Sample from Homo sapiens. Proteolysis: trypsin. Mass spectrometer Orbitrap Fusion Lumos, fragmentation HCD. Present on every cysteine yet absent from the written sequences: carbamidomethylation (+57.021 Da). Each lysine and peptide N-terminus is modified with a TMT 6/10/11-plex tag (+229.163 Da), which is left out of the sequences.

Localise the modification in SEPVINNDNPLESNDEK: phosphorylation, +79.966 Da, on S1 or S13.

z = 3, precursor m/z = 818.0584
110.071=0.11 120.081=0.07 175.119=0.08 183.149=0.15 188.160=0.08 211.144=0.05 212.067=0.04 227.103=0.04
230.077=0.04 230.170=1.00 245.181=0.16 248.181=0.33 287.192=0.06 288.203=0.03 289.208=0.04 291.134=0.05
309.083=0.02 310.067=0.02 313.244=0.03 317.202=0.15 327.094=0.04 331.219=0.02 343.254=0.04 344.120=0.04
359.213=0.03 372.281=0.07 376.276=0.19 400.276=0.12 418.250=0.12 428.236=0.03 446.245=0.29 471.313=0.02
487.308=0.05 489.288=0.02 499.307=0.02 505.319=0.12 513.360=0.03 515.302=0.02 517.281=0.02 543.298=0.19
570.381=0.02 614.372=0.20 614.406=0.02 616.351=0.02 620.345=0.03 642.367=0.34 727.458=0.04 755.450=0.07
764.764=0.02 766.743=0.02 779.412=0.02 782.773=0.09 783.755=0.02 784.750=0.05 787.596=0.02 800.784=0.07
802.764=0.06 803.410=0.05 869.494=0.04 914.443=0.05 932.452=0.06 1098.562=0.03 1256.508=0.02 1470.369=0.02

A modification at S13 accounts for b2 at 446.245, b3 at 543.298 and b4 at 642.367, whereas one at S1 does not. The answer is S13, corresponding to SEPVINNDNPLES[Phospho]NDEK.

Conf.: 0.99
Marked peaks: 230.170: tag ion | 642.367: b4 | 446.245: b2 | 614.372: a4 | 376.276: y1 | 543.298: b3 | 317.202: b1 | 505.319: y2 | 418.250: a2 | 755.450: b5 | 932.452: y6-H3PO4 | 487.308: y2-H2O | 803.410: y5-H3PO4 | 289.208: a1 | 869.494: b6 | 344.120: internal NND | 727.458: a5 | 1098.562: b8 | 620.345: y3 | 428.236: b2-H2O | 515.302: a3